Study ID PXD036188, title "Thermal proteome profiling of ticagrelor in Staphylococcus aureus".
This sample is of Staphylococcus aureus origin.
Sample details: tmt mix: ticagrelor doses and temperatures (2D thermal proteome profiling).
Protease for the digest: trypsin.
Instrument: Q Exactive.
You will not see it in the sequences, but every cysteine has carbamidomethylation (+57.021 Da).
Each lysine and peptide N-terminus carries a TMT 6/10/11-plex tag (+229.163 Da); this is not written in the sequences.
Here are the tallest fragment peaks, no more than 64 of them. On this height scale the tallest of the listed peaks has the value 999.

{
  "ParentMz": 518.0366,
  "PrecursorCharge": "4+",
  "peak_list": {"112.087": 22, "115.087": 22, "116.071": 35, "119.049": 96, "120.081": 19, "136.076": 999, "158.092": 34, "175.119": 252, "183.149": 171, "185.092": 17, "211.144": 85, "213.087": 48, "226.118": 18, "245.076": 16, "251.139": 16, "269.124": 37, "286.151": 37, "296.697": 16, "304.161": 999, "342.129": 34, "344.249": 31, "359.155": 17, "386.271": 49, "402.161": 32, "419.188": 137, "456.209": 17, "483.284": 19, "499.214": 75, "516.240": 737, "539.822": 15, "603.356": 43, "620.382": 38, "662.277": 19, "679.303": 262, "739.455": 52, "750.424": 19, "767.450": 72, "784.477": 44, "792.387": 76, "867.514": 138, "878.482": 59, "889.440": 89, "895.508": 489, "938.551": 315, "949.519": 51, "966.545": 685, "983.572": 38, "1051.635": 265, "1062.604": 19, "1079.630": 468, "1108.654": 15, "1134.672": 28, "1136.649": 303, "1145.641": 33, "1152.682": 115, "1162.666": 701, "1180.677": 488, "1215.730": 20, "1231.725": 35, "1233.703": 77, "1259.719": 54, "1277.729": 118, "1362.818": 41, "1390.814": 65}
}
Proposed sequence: RPHFQALTPLYPDER (highly likely)
Elemental formula: C92[13C]4H146N25[15N]O25; Error: +5.6 ppm; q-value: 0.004
Fragment ions: 175.119: y1 +R; 304.161: y2 +E; 419.188: y3 +D; 516.240: y4 +P; 679.303: y5 +Y; 792.387: y6 +L; 889.440: y7 +P; 386.271: b1 +R; 620.382: b3 +PH; 767.450: b4 +F; 895.508: b5 +Q; 966.545: b6 +A; 1079.630: b7 +L; 1180.677: b8 +T; 1277.729: b9 +P; 1390.814: b10 +L; 158.092: y1-NH3; 286.151: y2-H2O; 402.161: y3-NH3; 499.214: y4-NH3; 662.277: y5-NH3; 603.356: b3-NH3; 750.424: b4-NH3; 878.482: b5-NH3; 949.519: b6-NH3; 1062.604: b7-NH3; 1162.666: b8-H2O; 1259.719: b9-H2O; 739.455: a4; 867.514: a5; 938.551: a6; 1051.635: a7; 1152.682: a8; 1362.818: a10; 183.149: PL-CO internal; 185.092: PD-CO internal; 211.144: PL internal; 213.087: PD internal; 245.076: DE internal; 342.129: PDE internal; 112.087: imm R-NH3; 120.081: imm F; 136.076: imm Y